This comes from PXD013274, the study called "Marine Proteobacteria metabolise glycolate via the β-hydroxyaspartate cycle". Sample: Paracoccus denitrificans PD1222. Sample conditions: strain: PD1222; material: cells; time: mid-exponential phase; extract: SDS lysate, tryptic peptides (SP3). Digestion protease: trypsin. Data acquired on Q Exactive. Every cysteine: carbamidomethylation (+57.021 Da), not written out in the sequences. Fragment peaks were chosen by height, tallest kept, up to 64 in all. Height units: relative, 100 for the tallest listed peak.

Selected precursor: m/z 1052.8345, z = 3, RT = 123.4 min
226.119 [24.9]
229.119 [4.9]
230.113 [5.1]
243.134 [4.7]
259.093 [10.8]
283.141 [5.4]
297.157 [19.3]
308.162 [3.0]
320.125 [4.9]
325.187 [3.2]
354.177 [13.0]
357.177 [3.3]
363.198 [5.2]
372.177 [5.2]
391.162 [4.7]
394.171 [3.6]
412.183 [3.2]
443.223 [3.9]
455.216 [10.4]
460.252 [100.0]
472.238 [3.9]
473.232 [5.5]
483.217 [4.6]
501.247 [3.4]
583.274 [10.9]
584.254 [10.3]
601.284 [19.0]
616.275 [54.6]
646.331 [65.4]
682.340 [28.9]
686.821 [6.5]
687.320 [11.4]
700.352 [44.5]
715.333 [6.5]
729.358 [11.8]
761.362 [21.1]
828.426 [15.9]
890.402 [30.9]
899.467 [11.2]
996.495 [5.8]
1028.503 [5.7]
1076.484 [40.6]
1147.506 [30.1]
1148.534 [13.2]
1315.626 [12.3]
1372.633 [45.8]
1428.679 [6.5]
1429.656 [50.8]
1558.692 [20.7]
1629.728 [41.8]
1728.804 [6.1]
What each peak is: 226.119 int(PQ); 229.119 int(EV); 230.113 b2+; 243.134 int(LE); 259.093 int(EE); 283.141 int(GPQ); 297.157 int(PQA); 320.125 int(GFD); 325.187 b3-H2O+; 354.177 int(PQAG); 357.177 int(VAEG); 363.198 y3+; 372.177 y6-H2O++; 391.162 int(AGFD); 412.183 int(EGPQ); 443.223 y4-NH3+; 455.216 b4-NH3+; 460.252 y4+; 472.238 b4+; 501.247 int(PQAGF); 583.274 b5-H2O+; 584.254 b5-NH3+; 601.284 b5+; 616.275 int(PQAGFD); 646.331 y5+; 682.340 b6-H2O+; 686.821 y11++; 700.352 b6+; 715.333 y12++; 761.362 y6+; 890.402 y7+; 996.495 b9+; 1076.484 y8+; 1147.506 y9+; 1315.626 b12+; 1372.633 y11+; 1429.656 y12+; 1558.692 y13+; 1629.728 y14+; 1728.804 y15+
Peptide candidates:
1. QTLEEVPQAGFDLVAEGPQAWEDWPSTR, probability 99%
Modified residues: none
Molecular formula: C141H206N36O47
Monoisotopic mass: 3155.4836 Da
Explained intensity: 90%
Backbone bonds with an ion: 18 of 27
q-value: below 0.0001
Measured neutral mass: 3155.482 Da